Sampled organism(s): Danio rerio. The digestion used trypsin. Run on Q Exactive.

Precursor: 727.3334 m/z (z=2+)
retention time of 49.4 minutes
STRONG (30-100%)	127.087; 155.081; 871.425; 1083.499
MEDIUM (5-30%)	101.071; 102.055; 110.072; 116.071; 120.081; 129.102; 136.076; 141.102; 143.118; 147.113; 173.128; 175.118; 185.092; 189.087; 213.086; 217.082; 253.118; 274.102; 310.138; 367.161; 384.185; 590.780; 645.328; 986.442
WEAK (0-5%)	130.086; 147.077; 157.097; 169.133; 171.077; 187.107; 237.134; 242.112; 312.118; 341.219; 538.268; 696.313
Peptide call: SEGPPDPEQNVER
Certainty: confident
Competing matches: none found
PTMs: none
Elemental formula: C59H92N18O25
Monoisotopic mass: 1452.6481 Da
Bonds covered: 7 of 12
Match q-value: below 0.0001
Source protein: Ryanodine receptor 3 isoform X1 (ryr3, A0A8M3ALN1)
Observed mass: 1452.652 Da
Residues the ladder does not order: S1-E2, P7-E8, Q9-E12
Peak identities: y1 = 175.118; y5 = 645.328; y7 = 871.425; y8 = 986.442; y9 = 1083.499; y10++ = 590.780; b2 = 217.082; b3 = 274.102; a2 = 189.087; PPD internal = 310.138; GPPD internal = 367.161; Q immonium = 101.071; E immonium = 102.055